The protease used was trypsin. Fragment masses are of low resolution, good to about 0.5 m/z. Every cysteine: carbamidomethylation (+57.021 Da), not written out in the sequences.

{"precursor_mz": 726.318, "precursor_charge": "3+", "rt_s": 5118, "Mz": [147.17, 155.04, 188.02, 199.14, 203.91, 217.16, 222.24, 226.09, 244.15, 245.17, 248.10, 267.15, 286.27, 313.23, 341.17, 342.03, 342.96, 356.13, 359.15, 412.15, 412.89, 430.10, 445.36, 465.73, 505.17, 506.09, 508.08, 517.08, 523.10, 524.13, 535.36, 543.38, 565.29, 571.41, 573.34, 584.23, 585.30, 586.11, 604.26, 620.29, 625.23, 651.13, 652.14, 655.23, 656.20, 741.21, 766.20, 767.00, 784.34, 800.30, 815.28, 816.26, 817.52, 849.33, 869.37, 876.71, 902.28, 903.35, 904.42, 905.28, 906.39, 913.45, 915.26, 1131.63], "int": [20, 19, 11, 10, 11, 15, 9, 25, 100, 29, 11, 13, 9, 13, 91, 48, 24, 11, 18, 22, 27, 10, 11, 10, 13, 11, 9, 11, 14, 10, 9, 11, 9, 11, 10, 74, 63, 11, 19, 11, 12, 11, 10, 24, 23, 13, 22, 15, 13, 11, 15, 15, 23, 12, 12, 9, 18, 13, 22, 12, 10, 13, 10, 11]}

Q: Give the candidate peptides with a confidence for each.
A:
1. SCKFNEFFSQSCAPGADPK [0.99]

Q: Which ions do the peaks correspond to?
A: y2 (244.15), y3-H2O (341.17), y6 (584.23), y2-H2O (226.09), y7 (655.23), b6 (766.20), y4-H2O (412.15), y1 (147.17), y3 (359.15), y9 (902.28), y8 (815.28), b4 (523.10), b4-H2O (505.17), y9 isotope (903.35), b7 (913.45), b2 (248.10), y4 (430.10), b9-H2O++ (565.29)

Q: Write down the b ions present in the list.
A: b2, b4, b6 and b7.